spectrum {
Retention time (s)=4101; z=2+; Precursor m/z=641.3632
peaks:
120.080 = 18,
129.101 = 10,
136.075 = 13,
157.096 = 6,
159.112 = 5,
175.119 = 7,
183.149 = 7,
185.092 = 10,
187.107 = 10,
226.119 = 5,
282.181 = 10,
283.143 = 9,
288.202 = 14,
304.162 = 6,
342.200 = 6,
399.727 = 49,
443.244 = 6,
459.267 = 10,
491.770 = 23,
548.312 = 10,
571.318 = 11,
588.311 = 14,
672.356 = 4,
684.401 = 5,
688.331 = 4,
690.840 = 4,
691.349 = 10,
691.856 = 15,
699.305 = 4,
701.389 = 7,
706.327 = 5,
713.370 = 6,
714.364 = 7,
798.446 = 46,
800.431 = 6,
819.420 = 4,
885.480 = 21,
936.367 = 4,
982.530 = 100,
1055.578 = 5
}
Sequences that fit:
1. VSLPSPLEVQGR	99%
Intensity explained: 66%
Cleavages seen: 8 of 11
Source protein: non-specific serine/threonine protein kinase (ROP33, S8GP43)
Location: 236-247
Species: Toxoplasma gondii
Residues whose order the peaks leave open: V1-S2, V9-G11
Annotation: 157.096 (internal PS-CO), 159.112 (a2), 175.119 (y1), 185.092 (internal PS), 187.107 (b2), 282.181 (b3-H2O), 342.200 (internal LEV), 399.727 (y7²⁺), 443.244 (y8²⁺), 459.267 (y4), 491.770 (y9²⁺), 548.312 (y10²⁺), 588.311 (y5), 701.389 (y6), 798.446 (y7), 885.480 (y8), 982.530 (y9)

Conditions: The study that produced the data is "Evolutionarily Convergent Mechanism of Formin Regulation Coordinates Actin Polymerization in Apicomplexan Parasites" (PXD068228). The origin of the sample is Toxoplasma gondii ME49. Sample details: strain: ME49; extract: in-gel tryptic digest. Digestion was done with trypsin. Instrument = Orbitrap Eclipse.